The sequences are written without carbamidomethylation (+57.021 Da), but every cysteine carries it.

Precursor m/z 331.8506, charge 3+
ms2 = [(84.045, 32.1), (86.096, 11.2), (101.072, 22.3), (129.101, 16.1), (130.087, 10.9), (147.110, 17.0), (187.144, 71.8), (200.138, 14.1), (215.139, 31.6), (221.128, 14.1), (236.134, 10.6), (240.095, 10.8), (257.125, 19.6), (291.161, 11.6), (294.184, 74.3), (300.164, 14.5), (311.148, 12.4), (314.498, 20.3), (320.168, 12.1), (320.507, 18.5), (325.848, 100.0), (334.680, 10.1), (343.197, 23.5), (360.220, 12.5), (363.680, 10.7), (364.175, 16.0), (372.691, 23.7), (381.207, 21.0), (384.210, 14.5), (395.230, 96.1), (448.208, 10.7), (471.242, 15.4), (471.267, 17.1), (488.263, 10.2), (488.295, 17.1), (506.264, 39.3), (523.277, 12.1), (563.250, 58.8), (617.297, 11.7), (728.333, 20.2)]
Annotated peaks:
294.18,y2
395.23,y3
215.14,b2
343.20,b3
129.10,y1-H2O
130.09,y1-NH3
506.26,y4-NH3
381.21,y6-H2O 2+
187.14,a2
325.85,precursor-H2O 3+
257.13,internal-QQ
84.05,immonium Q-NH3
86.10,immonium L/I
101.07,immonium Q
Putative peptide: TLQQQTFK
How sure: very strong, 99%
Calculated mass: 992.5291 Da
Bond coverage: 4 of 7
Measured neutral mass: 992.530 Da

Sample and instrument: Biological source: Homo sapiens. Recorded for this sample: material: induced pluripotent stem cells; strain: 32R1-P32. Protease: trypsin. Tandem mass spectra were obtained on TripleTOF 5600.